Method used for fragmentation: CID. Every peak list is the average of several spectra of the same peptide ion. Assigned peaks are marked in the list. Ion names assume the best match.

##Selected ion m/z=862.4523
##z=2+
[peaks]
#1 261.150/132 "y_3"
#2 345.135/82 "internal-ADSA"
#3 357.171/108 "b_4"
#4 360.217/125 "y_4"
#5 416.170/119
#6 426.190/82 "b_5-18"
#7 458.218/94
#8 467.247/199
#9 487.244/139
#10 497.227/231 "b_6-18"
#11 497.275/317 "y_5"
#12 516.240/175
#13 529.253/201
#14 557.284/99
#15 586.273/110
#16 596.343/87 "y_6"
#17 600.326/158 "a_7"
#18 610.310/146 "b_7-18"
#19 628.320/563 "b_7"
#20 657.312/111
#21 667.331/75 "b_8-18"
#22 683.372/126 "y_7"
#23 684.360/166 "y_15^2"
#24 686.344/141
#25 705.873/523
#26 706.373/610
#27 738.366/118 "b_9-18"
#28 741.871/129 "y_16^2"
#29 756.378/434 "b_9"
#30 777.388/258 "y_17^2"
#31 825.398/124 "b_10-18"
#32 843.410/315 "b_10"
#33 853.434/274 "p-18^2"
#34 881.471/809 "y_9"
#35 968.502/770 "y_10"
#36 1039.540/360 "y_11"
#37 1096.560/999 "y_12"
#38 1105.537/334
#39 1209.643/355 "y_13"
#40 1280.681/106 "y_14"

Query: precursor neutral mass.
Result 1722.890 Da; calc: (m/z − 1.00728) × 2.

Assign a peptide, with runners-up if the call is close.
AVADSALGASPTSVHVGGK
Estimated probability: 99%

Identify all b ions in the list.
b4, b7, b9 and b10.

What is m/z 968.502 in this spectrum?
The ion at m/z 968.502 is y_10, corresponding to the last 10 residues (SPTSVHVGGK), charge 1+.

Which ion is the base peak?
mz=1096.560; ion=y_12; description=the last 12 residues (GASPTSVHVGGK), charge 1+

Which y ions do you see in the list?
y3, y4, y5, y6, y7, y9, y10, y11, y12, y13, y14, y15, y16 and y17.